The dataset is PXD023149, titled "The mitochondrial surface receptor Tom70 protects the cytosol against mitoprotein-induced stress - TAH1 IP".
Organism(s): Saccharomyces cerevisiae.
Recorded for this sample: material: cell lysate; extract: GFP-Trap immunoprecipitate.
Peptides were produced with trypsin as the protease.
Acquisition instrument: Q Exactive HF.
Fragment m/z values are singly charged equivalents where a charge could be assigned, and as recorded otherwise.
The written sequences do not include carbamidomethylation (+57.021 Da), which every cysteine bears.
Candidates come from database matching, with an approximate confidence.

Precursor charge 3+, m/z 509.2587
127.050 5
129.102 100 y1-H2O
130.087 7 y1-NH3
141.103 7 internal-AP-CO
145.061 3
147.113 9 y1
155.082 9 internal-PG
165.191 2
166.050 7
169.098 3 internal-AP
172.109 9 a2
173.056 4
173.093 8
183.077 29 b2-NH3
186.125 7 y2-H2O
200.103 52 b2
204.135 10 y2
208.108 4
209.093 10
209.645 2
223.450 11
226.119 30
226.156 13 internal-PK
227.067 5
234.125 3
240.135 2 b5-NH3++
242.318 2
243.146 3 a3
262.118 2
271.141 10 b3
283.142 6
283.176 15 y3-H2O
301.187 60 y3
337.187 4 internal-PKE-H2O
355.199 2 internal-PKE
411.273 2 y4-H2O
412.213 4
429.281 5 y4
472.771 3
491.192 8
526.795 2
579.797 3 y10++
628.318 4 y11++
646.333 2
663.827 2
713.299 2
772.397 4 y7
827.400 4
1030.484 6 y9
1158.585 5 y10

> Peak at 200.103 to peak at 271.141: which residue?
The residue matching the gap of 71.038 is alanine (A), residue mass 71.037.

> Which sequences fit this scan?
AQAPKEEDNNKPGK, 99%

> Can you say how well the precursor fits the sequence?
The theoretical m/z is 509.2584, which gives an error of +0.7 ppm.

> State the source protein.
Immunoglobulin G-binding protein A (spa, P38507, Staphylococcus aureus), residues 323 to 336.

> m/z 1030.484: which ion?
m/z 1030.484 represents y9, namely the last 9 residues (EEDNNKPGK), charge 1+.